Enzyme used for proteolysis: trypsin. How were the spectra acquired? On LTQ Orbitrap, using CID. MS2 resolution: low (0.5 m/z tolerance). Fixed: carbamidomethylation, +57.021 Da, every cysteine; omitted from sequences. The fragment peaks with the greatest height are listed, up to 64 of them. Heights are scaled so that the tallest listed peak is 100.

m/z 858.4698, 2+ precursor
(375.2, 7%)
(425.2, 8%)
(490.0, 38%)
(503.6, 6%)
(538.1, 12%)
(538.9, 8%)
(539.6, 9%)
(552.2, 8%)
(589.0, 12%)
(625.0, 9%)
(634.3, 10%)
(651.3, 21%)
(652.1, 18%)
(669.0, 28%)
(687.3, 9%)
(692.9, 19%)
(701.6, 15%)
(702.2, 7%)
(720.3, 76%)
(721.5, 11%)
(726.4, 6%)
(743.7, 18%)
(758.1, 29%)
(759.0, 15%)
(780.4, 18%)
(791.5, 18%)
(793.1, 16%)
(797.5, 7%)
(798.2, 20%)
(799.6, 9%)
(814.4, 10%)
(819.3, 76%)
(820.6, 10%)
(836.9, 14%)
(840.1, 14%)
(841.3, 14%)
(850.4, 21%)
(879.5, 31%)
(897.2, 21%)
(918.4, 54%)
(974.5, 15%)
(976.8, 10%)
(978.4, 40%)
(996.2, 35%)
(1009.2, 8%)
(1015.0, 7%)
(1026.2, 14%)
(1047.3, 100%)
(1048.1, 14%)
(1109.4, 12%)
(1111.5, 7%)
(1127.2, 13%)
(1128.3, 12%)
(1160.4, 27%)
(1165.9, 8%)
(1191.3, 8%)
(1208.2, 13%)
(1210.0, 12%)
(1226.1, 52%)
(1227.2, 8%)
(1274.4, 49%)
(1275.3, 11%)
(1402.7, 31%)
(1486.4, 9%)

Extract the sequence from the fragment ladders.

Precursor (2+) at m/z 858.4698: neutral mass 1714.925 Da.

From a start of water plus a proton (19.018), the y ions read from the C-terminal end:
y(n) 375.2: +356.2 = an unread stretch
y(n) 490.0: +114.8 = D
y(n) 589.0: +99.0 = V
y(n) 720.3: +131.3 = M
y(n) 819.3: +99.0 = V
y(n) 918.4: +99.1 = V
y(n) 1047.3: +128.9 = E
y(n) 1160.4: +113.1 = L/I
y(n) 1274.4: +114.0 = N
y(n) 1402.7: +128.3 = K/Q
Spacing between the final y ion and MH+: 313.2 = an unread stretch

Here is the b series, read from the N-terminus and starting from a proton (1.007):
b(n) 669.0: +668.0 = an unread stretch
b(n) 798.2: +129.2 = E
b(n) 897.2: +99.0 = V
b(n) 996.2: +99.0 = V

Partial sequence: {313.2}(K/Q)NLEVVMVD{356.2}. Read L as L or I.

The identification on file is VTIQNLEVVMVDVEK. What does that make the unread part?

VTI accounts for the 313.2 gap (calc. 313.200).
VEK accounts for the 356.2 gap (calc. 356.206).
Calculated mass 1714.918 Da; observed 1714.925 Da.

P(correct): 99%
Assignments: y3 at 375.2, y4 at 490.0, y5 at 589.0, y6 at 720.3, y7 at 819.3, y8 at 918.4, y9 at 1047.3, y10 at 1160.4, y11 at 1274.4, y12 at 1402.7, y12++ at 701.6, y13++ at 758.1, b6 at 669.0, b7 at 798.2, b8 at 897.2, b9 at 996.2, y6-H2O at 702.2, b4-NH3 at 425.2, b5-H2O at 538.1, b6-H2O at 651.3, b9-H2O at 978.4, b10-H2O at 1109.4, y6 isotope at 721.5, y9 isotope at 1048.1, y11 isotope at 1275.3